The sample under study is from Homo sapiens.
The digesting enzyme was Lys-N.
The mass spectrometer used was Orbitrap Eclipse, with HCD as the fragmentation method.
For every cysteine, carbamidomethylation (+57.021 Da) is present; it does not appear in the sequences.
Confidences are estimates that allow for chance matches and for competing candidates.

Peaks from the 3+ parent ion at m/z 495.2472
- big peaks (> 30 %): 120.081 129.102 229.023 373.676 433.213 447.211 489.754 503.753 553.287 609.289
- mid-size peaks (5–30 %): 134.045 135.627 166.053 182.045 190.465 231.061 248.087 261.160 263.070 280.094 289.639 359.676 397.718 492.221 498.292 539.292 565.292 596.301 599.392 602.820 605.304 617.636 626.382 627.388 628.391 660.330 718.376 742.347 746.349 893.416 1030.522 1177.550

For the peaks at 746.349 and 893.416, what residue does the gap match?
The gap is 147.067, which matches phenylalanine (F), residue mass 147.068.

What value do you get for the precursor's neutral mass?
From (m/z − 1.00728) × 3 we get 1482.720 Da.

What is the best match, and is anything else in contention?
REWHHFLVVNM[+15.9949] 99%

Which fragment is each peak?
b6^2+	447.211
b7^2+	503.753
b5^2+	373.676
b4	609.289
b8^2+	553.287
F immonium	120.081
b5	746.349
y1	166.053
b9^2+	602.820
y2	280.094
internal FL	261.160
b6	893.416
y2-NH3	263.070

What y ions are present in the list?
y1 and y2.

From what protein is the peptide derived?
Phosphatidylethanolamine-binding protein 1 (PEBP1, P30086), residues 82 to 92.